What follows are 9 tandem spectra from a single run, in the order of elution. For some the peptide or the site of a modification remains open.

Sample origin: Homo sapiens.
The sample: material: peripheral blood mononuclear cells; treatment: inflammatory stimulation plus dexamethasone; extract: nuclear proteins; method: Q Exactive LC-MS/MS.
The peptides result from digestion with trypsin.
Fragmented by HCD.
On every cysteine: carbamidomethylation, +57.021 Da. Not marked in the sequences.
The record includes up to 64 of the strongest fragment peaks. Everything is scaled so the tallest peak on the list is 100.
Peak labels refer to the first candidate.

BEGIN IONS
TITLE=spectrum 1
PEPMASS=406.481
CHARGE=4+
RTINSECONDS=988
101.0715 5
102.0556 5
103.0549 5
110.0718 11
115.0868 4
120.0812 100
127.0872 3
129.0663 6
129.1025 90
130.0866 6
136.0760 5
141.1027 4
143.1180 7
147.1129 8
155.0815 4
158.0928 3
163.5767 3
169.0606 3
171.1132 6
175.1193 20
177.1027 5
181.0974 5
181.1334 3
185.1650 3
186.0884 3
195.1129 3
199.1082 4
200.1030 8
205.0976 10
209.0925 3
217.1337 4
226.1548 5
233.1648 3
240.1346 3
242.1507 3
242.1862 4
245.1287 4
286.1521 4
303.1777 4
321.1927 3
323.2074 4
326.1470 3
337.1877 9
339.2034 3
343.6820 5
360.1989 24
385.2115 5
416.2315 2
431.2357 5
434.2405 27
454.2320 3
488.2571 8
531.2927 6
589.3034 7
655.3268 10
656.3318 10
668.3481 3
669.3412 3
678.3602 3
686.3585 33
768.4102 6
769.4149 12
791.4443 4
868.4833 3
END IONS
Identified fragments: y1 +R 175.12, y2 +Q 303.18, y3 +G 360.20, y4 +A 431.24, y5 +G 488.26, y6 +T 589.30, y7 +P 686.36, y7++ 343.68, y1-NH3 158.09, y2-NH3 286.15, y7-H2O 668.35, b2-H2O 209.09, b3-H2O 337.19, b4-H2O 434.24, b5-H2O 531.29, b6-H2O 678.36, b7-H2O 791.44, a1 102.06, a2 199.11, int. GA 129.07, int. GQ 186.09, int. PP 195.11, int. PF-CO 217.13, int. PK 226.15, int. LK 242.19, int. PF 245.13, int. PKP 323.21, Imm-Q 101.07, Imm-F 120.08
Matches: {"EPKPPFLKPTGAGQR": "almost certain"}
Modifications: none; Intensity explained: 54%; Bond coverage: 7 of 14

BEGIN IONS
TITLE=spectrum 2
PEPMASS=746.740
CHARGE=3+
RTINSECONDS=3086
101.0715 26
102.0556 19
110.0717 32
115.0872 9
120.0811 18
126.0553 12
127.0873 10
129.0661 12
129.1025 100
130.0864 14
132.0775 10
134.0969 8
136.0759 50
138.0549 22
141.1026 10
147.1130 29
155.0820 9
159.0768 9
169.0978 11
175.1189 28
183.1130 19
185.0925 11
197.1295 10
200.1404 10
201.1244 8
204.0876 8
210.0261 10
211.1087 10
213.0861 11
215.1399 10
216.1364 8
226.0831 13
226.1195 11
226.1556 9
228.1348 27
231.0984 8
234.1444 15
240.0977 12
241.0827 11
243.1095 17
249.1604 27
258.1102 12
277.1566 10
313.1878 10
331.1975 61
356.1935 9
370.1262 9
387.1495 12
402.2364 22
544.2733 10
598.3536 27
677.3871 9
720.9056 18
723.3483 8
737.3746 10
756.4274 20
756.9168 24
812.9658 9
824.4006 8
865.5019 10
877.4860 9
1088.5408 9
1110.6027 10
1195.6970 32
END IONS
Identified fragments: y1 +K 147.11, y2 +S 234.14, y3 +P 331.20, y4 +A 402.24, y11 1195.70, y11++ 598.35, y13++ +GT 677.39, y14++ +S 720.91, y15++ +A 756.43, y16++ +L 812.97, y17++ +E 877.49, b2 +IN 228.13, b3 +Q 356.19, y1-H2O 129.10, y1-NH3 130.09, y2-H2O 216.14, y3-H2O 313.19, b2-NH3 211.11, a2 200.14, int. QEE 387.15, Imm-Q 101.07, Imm-E 102.06, Imm-F 120.08
Matches: {"INQEELASGTPPARFPKAPSK": "highly likely"}
Modifications: none; Intensity explained: 48%; Bond coverage: 12 of 20

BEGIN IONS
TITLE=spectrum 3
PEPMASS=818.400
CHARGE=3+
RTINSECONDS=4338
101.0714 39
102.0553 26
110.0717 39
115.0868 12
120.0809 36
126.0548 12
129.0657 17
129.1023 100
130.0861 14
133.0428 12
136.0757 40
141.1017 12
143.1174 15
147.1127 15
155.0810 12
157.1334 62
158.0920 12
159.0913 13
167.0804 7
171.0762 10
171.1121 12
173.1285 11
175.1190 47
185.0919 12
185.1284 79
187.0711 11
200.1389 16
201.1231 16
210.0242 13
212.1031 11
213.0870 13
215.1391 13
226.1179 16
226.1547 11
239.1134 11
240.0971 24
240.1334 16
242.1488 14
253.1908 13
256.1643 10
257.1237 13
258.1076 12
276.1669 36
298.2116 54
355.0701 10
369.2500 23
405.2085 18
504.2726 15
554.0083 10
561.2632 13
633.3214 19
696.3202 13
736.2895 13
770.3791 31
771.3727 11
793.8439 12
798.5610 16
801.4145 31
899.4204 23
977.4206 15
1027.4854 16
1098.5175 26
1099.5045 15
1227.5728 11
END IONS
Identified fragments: y1 +R 175.12, y2 +T 276.17, y3 +E 405.21, y4 +V 504.27, y5 +E 633.32, y6 +H 770.38, y7 +E 899.42, y8 +Q 1027.49, y9 +A 1098.52, y13++ 793.84, b2 +AL 185.13, b3 +L 298.21, b4 +A 369.25, y1-NH3 158.09, y16-NH3++ 977.42, a2 157.13, Imm-Q 101.07, Imm-E 102.06, Imm-H 110.07, Imm-C(cam) 133.04
Matches: {"ALLALQQQCAEQAQEHEVETR at M+1": "more likely than not"}

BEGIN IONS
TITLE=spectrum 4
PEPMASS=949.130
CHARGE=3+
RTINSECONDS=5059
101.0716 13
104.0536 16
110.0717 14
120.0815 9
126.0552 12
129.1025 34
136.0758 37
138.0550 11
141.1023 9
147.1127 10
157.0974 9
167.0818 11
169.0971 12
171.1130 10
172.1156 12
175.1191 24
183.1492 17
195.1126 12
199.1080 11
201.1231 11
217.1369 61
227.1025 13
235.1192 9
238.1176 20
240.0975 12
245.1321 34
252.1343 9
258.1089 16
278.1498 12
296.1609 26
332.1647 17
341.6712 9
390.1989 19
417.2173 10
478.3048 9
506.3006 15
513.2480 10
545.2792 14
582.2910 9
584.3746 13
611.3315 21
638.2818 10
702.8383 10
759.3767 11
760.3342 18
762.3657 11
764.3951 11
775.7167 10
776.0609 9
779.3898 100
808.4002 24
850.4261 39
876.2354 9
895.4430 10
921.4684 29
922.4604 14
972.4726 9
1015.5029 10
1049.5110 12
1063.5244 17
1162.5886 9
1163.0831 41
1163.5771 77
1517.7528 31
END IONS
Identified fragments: y1 +R 175.12, y3 +QN 417.22, y4 +Q 545.28, y5++ +H 341.67, y6 +P 779.39, y6++ 390.20, y7 +A 850.43, y8 +A 921.47, y9 +Q 1049.51, y10 +N 1163.58, y10++ 582.29, y14 1517.75, y14++ 759.38, y19++ 1015.50, y22++ +PPT 1163.08, b2 +ML 245.13, b3 +S 332.16, y6-NH3 762.37, a2 217.14, int. AP-CO 141.10, int. AP 169.10, int. AV 171.11, int. PP 195.11, int. TP 199.11, int. LS 201.12, int. PH 235.12, int. TPP-H2O 278.15, int. TPP 296.16, int. PPTPI 506.30, int. PIACA 513.25, Imm-Q 101.07, Imm-M 104.05, Imm-H 110.07
Matches: {"MLSSTPPTPIACAPSAVNQAAPHQQNR at M+1": "highly likely"}
Modifications: only the fixed ones; Intensity explained: 63%; Bond coverage: 14 of 26

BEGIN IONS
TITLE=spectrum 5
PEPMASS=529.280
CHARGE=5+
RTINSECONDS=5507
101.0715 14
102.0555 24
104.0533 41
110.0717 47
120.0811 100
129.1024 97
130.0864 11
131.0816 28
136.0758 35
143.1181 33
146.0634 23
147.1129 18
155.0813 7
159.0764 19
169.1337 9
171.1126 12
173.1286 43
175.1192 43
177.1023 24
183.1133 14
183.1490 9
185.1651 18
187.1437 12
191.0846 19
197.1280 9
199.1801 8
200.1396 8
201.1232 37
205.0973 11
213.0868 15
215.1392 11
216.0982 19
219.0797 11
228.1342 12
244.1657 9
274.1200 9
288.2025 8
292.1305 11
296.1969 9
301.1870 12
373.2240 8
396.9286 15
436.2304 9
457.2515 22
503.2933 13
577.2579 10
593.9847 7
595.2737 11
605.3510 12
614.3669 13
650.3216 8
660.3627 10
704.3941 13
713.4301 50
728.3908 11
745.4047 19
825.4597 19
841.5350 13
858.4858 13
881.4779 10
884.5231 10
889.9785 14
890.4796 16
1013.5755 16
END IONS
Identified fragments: y1 +R 175.12, y4 +TIN 503.29, y6 +PL 713.43, y7 +K 841.54, y9 +GD 1013.58, y13++ 704.39, y16++ +GGK 825.46, y17++ +E 889.98, y19+++ +SL 660.36, y21+++ +GF 728.39, b2 +MS 219.08, a2 191.08, int. SAG 216.10, int. GLG 228.13, int. GFS-H2O 274.12, int. GFS 292.13, Imm-E 102.06, Imm-M 104.05, Imm-H 110.07, Imm-F 120.08, y17++ isotope 890.48
Matches: {"MSAGLGFSLEGGKGSLHGDKPLTINR": "highly likely"}
Modifications: none; Intensity explained: 41%; Bond coverage: 11 of 25

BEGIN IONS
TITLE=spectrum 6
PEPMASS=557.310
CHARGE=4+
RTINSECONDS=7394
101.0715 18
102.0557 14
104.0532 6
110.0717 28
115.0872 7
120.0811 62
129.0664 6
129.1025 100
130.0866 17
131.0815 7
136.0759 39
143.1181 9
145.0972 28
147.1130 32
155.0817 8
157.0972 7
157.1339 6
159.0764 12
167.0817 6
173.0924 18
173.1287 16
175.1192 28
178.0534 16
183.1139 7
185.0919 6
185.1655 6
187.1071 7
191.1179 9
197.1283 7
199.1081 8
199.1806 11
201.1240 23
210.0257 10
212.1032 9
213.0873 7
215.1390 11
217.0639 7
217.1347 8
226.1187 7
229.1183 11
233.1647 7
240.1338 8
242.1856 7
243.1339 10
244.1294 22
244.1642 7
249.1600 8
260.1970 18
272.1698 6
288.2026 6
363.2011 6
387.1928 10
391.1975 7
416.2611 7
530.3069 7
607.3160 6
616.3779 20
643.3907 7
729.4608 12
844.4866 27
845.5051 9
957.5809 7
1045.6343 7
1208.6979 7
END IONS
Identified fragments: y1 +K 147.11, y7 845.51, y9 +TV 1045.63, y10 +Y 1208.70, b2 +TA 173.09, b3 +A 244.13, b4 +F 391.20, y1-H2O 129.10, y1-NH3 130.09, b2-H2O 155.08, b3-H2O 226.12, a2 145.10, a4 363.20, Imm-E 102.06, Imm-F 120.08, Imm-Y 136.08
Matches: {"TAAFPSSSGVIYTVAKEELKK": "highly likely"}
Modifications: none; Intensity explained: 44%; Bond coverage: 7 of 20

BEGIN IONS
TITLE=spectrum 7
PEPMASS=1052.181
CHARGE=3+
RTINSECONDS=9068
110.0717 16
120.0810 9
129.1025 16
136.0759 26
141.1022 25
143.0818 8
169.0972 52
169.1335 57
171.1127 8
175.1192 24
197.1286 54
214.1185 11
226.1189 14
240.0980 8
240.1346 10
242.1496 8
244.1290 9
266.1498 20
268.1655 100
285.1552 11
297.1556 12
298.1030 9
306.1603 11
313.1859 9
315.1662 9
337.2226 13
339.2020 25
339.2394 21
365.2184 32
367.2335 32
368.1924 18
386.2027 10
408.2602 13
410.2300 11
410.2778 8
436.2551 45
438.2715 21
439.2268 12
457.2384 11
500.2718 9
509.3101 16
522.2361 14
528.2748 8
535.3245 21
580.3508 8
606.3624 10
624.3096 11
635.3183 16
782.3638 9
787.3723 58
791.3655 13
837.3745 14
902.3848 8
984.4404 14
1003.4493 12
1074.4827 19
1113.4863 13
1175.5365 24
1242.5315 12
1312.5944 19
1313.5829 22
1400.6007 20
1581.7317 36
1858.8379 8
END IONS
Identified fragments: y1 +R 175.12, y5 624.31, y6 +Y 787.37, y8 +TD 1003.45, y9 +A 1074.48, y10 +T 1175.54, y11 +H 1312.59, y14 +PTA 1581.73, y14++ 791.37, y17 +GGY 1858.84, b2 +PA 169.10, b3 +P 266.15, b4 +V 365.22, b5 +A 436.26, b6 +V 535.32, b7 +A 606.36, y14-H2O++ 782.36, a2 141.10, a4 337.22, a5 408.26, int. AAA 214.12, int. AAT-H2O 226.12, int. AVA 242.15, int. AAT 244.13, int. APV 268.17, int. AAAA 285.16, int. AVAA 313.19, int. AAAT 315.17, int. APVA 339.20, int. PVAV 367.23, int. PVAVA 438.27, int. PVAVAA 509.31, Imm-H 110.07, Imm-Y 136.08
Matches: {"PAPVAVAAAATAAAYGGYPTAHTATDYGYTQR": "almost certain"}
Modifications: none; Intensity explained: 63%; Bond coverage: 15 of 31

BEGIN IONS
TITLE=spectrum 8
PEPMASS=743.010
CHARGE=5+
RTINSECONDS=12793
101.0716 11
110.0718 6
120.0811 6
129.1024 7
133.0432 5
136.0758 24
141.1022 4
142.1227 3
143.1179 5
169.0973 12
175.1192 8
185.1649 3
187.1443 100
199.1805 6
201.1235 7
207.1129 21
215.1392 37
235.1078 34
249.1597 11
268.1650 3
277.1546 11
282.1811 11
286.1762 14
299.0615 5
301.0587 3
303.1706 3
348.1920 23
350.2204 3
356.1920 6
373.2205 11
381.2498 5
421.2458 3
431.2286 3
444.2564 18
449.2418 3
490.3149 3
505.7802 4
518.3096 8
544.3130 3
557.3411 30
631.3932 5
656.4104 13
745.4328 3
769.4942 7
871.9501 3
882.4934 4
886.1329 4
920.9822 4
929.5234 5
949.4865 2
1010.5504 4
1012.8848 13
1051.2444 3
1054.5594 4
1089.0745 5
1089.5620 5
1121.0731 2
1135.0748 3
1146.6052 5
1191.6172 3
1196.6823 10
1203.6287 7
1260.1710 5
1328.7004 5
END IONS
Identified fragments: y1 +R 175.12, y3 +PT 373.22, y4 +A 444.26, y5 +L 557.34, y6 +V 656.41, y7 +L 769.49, y8 +C 929.52, y11 +GPI 1196.68, y20++ 1146.61, y21++ +N 1203.63, y22++ +I 1260.17, y23++ +H 1328.70, y23+++ 886.13, y27+++ 1012.88, b2 +TL 215.14, b3 +A 286.18, b4 +Y 449.24, y3-NH3 356.19, b3-H2O 268.17, b4-H2O 431.23, b5-H2O 544.31, b16-H2O++ 882.49, a2 187.14, a4 421.25, int. PA-CO 141.10, int. PA 169.10, int. AY-CO 207.11, int. AY 235.11, int. YL-CO 249.16, int. YL 277.15, int. LPA 282.18, int. LAY 348.19, int. IVH 350.22, int. PAIV 381.25, int. PAIVH 518.31, int. PAIVHI 631.39, Imm-Q 101.07, Imm-H 110.07, Imm-C(cam) 133.04, Imm-Y 136.08
Matches: {"TLAYLLPAIVHINHQPYLERGDGPICLVLAPTR": "almost certain"}
Modifications: only the fixed ones; Intensity explained: 84%; Bond coverage: 16 of 32

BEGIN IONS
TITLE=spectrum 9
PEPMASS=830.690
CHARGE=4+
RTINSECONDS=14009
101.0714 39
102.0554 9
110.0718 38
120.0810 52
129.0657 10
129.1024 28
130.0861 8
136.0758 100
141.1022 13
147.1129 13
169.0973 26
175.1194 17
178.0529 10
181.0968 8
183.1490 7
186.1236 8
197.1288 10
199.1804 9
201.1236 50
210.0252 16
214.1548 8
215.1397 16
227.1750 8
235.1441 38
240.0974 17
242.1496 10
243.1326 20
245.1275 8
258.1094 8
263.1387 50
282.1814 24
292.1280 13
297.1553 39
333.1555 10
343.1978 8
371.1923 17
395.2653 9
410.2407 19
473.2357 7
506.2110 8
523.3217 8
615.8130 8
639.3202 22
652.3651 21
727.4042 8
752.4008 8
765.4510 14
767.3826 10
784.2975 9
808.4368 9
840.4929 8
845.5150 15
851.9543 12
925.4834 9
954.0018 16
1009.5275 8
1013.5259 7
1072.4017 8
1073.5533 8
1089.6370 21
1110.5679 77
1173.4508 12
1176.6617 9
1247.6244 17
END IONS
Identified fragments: y1 +R 175.12, y5 639.32, y6 +Q 767.38, y8 +FV 1013.53, y9 +P 1110.57, y10 +H 1247.62, y14++ 808.44, y15++ +S 851.95, y16++ +F 925.48, y17++ +G 954.00, y10-NH3++ 615.81, y18-NH3++ 1009.53, y19-NH3++ 1073.55, a2 201.12, int. LPA 282.18, int. GFS 292.13, int. PAQ 297.16, int. QGF 333.16, int. SLAA 343.20, int. LPAQ 410.24, int. PAQLL 523.32, int. PAQLLE 652.37, Imm-Q 101.07, Imm-E 102.06, Imm-H 110.07, Imm-F 120.08, Imm-Y 136.08
Matches: {"DLPAQLLELYQQGFSLAALHPFVQPTHER at M+1": "highly likely"}
Modifications: none; Intensity explained: 56%; Bond coverage: 10 of 28